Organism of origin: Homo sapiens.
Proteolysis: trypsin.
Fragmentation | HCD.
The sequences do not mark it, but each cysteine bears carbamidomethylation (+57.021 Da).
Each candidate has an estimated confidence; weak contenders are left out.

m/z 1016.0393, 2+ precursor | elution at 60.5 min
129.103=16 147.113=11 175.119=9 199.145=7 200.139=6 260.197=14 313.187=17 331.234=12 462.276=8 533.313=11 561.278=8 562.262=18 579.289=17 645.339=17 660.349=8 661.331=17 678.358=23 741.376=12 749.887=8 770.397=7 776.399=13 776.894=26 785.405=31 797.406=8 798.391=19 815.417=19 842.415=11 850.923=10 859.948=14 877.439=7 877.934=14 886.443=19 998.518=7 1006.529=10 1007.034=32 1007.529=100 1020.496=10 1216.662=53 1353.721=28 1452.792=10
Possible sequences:
1) QALHEVHPISSGLEAMALK, probability 99%
PTMs: none
Mass error: +1.1 ppm
Matched intensity: 91%
Backbone bonds with an ion: 10 of 18
Protein: E3 ubiquitin-protein ligase CBL (CBL, P22681)
Order taken from the database: Q1-L3, H4-E5, P8-I9, S10-E14
Annotated peaks: 129.10 = y1-H2O; 147.11 = y1; 260.20 = y2; 313.19 = b3; 331.23 = y3; 462.28 = y4; 533.31 = y5; 561.28 = b5-H2O; 562.26 = b5-NH3; 579.29 = b5; 660.35 = b6-H2O; 661.33 = b6-NH3; 678.36 = b6; 741.38 = b14-NH3^2+; 749.89 = b14^2+; 776.40 = b15-H2O^2+; 776.89 = b15-NH3^2+; 785.41 = b15^2+; 797.41 = b7-H2O; 798.39 = b7-NH3; 815.42 = b7; 842.42 = b16-NH3^2+; 850.92 = b16^2+; 859.95 = y16^2+; 877.44 = b17-H2O^2+; 877.93 = b17-NH3^2+; 886.44 = b17^2+; 1006.53 = y10; 1007.03 = parent-H2O^2+; 1007.53 = parent-NH3^2+; 1216.66 = y12; 1353.72 = y13; 1452.79 = y14